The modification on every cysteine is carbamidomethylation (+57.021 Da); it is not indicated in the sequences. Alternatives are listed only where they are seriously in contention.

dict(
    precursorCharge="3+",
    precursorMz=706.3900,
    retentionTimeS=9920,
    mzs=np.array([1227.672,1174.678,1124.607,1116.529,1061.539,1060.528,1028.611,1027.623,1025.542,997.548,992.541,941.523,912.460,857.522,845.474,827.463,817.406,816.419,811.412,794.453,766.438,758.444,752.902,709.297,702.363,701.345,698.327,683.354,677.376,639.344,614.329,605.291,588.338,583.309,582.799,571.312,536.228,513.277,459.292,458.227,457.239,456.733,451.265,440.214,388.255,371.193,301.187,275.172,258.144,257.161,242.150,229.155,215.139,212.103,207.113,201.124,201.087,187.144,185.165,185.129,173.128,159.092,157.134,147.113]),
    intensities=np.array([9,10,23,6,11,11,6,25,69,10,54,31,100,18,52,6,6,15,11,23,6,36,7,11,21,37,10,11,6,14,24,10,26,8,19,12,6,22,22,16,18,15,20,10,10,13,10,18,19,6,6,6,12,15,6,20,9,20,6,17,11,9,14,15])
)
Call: TIVHYSPNLVFSGIEAIQK via the M+1 peak 0.90
Source protein: Integrin alpha-1 (ITGA1, P56199); Organism: Homo sapiens
Fragment assignments: 147.11 (y1), 157.13 (internal AI-CO), 185.13 (internal AI), 187.14 (a2), 201.09 (internal EA), 212.10 (internal PN), 215.14 (b2), 242.15 (internal IQ), 257.16 (y2-H2O), 258.14 (y2-NH3), 275.17 (y2), 371.19 (internal GIEA), 388.26 (y3), 451.27 (b4), 456.73 (b8++), 457.24 (b8++ 13C), 459.29 (y4), 513.28 (b9++), 571.31 (y5-NH3), 588.34 (y5), 614.33 (b5), 683.35 (b6-H2O), 758.44 (y7), 827.46 (y8-H2O), 845.47 (y8), 912.46 (b8), 992.54 (y9), 997.55 (a9), 1025.54 (b9), 1124.61 (b10)

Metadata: The sample is from Homo sapiens. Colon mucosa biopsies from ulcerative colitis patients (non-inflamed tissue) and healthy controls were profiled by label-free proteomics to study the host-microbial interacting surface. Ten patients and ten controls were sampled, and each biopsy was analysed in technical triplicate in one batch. Recorded for this sample: material: colon mucosa biopsy (sigmoid); clinical group: ulcerative colitis (non-inflamed tissue); method: nanoLC C18, Q Exactive Plus, positive DDA, label-free. Proteins were proteolysed with trypsin. Frag. method: HCD.